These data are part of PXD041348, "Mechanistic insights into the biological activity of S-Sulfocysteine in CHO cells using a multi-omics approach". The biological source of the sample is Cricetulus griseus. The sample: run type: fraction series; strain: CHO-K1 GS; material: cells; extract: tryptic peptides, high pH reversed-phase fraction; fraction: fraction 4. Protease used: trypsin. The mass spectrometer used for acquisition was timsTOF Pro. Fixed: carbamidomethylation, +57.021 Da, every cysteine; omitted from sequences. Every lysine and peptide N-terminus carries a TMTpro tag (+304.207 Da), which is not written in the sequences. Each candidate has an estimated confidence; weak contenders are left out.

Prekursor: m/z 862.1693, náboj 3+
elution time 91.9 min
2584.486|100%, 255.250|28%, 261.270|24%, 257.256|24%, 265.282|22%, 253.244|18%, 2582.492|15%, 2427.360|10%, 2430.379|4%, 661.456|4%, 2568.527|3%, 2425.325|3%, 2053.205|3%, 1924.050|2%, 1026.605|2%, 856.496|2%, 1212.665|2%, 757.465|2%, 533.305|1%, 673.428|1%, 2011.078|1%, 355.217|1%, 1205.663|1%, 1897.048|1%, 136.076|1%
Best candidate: NNPPTLEGNYSKPLK (60%)
What each peak is:
- y3, 661.456
- y13(2+), 1026.605
- b2, 533.305
- b12, 1924.050
- parent-NH3(3+), 856.496
- parent, 2584.486
- imm. Y, 136.076